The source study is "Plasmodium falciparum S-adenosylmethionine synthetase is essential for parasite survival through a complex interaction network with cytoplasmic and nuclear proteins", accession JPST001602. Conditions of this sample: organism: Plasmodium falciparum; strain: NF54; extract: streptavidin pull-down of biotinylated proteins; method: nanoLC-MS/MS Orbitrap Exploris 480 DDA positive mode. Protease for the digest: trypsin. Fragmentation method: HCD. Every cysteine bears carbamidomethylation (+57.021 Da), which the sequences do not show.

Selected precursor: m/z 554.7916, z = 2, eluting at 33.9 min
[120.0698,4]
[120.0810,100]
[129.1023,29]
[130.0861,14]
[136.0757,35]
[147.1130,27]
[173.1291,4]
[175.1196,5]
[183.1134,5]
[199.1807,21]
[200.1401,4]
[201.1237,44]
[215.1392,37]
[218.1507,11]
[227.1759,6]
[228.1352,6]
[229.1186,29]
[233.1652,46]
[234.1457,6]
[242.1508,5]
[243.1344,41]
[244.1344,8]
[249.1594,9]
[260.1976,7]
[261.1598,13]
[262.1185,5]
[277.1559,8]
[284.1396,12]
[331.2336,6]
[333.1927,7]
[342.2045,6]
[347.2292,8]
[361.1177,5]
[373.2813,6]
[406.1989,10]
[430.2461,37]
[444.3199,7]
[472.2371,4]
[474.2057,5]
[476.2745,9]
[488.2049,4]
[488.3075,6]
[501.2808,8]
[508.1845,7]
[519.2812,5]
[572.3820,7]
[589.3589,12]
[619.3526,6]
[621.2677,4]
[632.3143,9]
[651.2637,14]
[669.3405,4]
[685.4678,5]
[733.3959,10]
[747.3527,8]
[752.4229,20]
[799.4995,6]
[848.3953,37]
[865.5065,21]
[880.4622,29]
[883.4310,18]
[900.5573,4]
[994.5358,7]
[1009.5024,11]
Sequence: VEFNMDLIK - 99%
Mods: none
Theoretical neutral mass: 1107.5634 Da
Error: +4.7 ppm
Bonds covered: 8 of 8
Order not fixed by the main ion series: none
Ions assigned: 120.08 -> immonium F, 129.10 -> y1-H2O, 130.09 -> y1-NH3, 147.11 -> y1, 201.12 -> a2, 229.12 -> b2, 260.20 -> y2, 342.20 -> internal DLI, 361.12 -> internal NMD, 373.28 -> y3, 474.21 -> internal NMDL, 488.31 -> y4, 508.18 -> internal FNMD, 619.35 -> y5, 621.27 -> b5, 733.40 -> y6, 880.46 -> y7, 1009.50 -> y8
Apparently also in the isolation window: FLTDMAPWK (2+), giving 261.16 -> b2, 333.19 -> y2, 430.25 -> y3, 501.28 -> y4, 747.35 -> y6, 848.40 -> y7